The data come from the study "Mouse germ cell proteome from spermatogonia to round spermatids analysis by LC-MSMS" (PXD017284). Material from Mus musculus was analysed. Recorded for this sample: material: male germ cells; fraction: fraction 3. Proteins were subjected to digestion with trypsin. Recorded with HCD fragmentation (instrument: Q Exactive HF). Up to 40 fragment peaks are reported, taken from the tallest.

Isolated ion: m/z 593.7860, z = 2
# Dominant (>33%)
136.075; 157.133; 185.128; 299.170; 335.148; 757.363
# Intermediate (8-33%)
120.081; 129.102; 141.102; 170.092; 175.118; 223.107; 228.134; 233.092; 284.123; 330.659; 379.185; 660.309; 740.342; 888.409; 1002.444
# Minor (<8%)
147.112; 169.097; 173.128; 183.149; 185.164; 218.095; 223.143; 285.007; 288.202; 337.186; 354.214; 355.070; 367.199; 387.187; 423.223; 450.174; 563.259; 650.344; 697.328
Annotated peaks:
175.118,y1
335.148,y2
450.174,y3
563.259,y4
660.309,y5
330.659,y5^2+
757.363,y6
379.185,y6^2+
888.409,y7
1002.444,y8
185.128,b2
299.170,b3
740.342,y6-17
157.133,a2
228.134,int. LN
423.223,int. PPLD
Best match: ALNMPPLDC(+57.02)R
Confidence: 99%
Formula: C49H83N15O15S2
Monoisotopic mass: 1185.5634 Da
Error: -5.1 ppm
Cleavages seen: 8 of 9
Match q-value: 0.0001
Protein's organism: Mus musculus
Residues whose order the peaks leave open: A1-L2